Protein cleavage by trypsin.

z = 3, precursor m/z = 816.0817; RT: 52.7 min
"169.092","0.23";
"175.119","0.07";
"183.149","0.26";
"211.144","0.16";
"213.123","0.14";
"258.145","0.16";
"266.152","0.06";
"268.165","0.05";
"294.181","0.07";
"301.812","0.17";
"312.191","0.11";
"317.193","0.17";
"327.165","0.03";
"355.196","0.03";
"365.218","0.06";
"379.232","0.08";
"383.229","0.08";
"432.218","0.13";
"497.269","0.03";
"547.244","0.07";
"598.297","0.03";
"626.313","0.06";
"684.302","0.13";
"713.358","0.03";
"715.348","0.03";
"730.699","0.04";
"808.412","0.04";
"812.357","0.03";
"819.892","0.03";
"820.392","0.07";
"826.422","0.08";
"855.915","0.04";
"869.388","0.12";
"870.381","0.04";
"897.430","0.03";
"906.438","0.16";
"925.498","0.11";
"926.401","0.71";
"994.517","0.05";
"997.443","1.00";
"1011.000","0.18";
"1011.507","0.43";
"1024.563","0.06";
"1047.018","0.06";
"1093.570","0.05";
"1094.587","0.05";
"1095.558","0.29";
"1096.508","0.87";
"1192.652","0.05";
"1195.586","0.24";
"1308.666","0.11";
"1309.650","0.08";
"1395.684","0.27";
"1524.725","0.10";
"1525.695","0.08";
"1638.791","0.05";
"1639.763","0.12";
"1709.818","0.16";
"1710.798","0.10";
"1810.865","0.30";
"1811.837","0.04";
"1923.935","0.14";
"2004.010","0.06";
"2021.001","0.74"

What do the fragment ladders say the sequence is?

The precursor has m/z 816.0817 and charge 3+, which gives a neutral mass of 2445.223 Da.

Starting from water plus a proton (19.018), the y series reads from the C-terminus:
y1 175.119: +156.101 = R
y3 317.193: +142.074 = a gap consistent with A + A
y4 432.218: +115.025 = D
y5 547.244: +115.026 = D
y6 684.302: +137.058 = H
y7 812.357: +128.055 = Q
y8 869.388: +57.031 = G
y9 926.401: +57.013 = G
y10 997.443: +71.042 = A
y11 1096.508: +99.065 = V
y12 1195.586: +99.078 = V
y13 1308.666: +113.080 = L/I
y14 1395.684: +87.018 = S
y15 1524.725: +129.041 = E
y17 1709.818: +185.093 = a gap that may be A + N, or G + Q (this step gives no order)
y18 1810.865: +101.047 = T
y19 1923.935: +113.070 = L/I
y20 2021.001: +97.066 = P
The whole peptide (MH+) lies 425.23 above the last y ion, matching an open gap

b series, read from the N-terminus, beginning at a proton (1.007):
b 258.145: +257.138 = a gap that may be E + K, or R + T (this step gives no order)
b 355.196: +97.051 = P

Joining the ladders at b 355.196 and y 2021.001: 71.04 = A

What the steps support is (257.138 Da)PAPLT(185.093 Da)ESLVVAGGQHDD(142.074 Da)R; they leave the rest open. Each L may be isoleucine.

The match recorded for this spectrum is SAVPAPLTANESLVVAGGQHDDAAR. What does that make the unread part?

Gap 257.138 -> SAV (257.138)
Gap 185.093 -> AN (185.080)
Gap 142.074 -> AA (142.074)
The whole peptide comes to 2445.225 Da, against 2445.223 measured.

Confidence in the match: 99%
Labelled peaks: 175.119 [y1]; 183.149 [int(PL-CO)]; 211.144 [int(PL)]; 258.145 [b3]; 266.152 [int(PAP)]; 268.165 [int(AVP)]; 294.181 [int(PLT-H2O)]; 312.191 [int(PLT)]; 317.193 [y3]; 355.196 [b4]; 365.218 [int(VPAP)]; 379.232 [int(PAPL)]; 383.229 [int(APLT)]; 432.218 [y4]; 497.269 [int(PLTAN)]; 547.244 [y5]; 598.297 [y12(2+)]; 626.313 [int(PLTANE)]; 684.302 [y6]; 812.357 [y7]; 819.892 [y16(2+)]; 869.388 [y8]; 897.430 [y18-NH3(2+)]; 926.401 [y9]; 997.443 [y10]; 1011.000 [y20(2+)]; 1011.507 [y20(2+) 13C]; 1096.508 [y11]; 1195.586 [y12]; 1308.666 [y13]; 1395.684 [y14]; 1524.725 [y15]; 1638.791 [y16]; 1709.818 [y17]; 1810.865 [y18]; 1923.935 [y19]; 2021.001 [y20]